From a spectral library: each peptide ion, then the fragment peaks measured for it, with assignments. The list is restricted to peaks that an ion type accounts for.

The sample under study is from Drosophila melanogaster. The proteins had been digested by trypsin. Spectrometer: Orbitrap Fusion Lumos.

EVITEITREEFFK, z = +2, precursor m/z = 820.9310
147.112 17 <y1>, 201.124 16 <a2>, 229.117 23 <b2>
294.180 22 <y2>, 650.326 30 <y10(2+)>, 706.872 33 <y11(2+)>
811.922 71 <prec-H2O(2+)>, 1069.564 31 <y8>, 1198.608 32 <y9>
1200.621 33 <b10>, 1299.647 65 <y10>, 1347.684 52 <b11>
1412.736 32 <y11>, 1494.753 27 <b12>, 1640.845 1000 <prec>
Estimated probability: 0.99

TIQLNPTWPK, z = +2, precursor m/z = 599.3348
187.146 764 <a2>, 215.142 148 <b2>, 244.167 223 <y2>
343.202 139 <b3>, 356.196 55 <int. QLN>, 430.252 90 <y3>
628.354 557 <y5>, 742.393 373 <y6>, 855.478 442 <y7>
965.533 469 <y8-H2O>, 966.518 258 <y8-NH3>, 983.540 1000 <y8>
Estimated probability: 0.99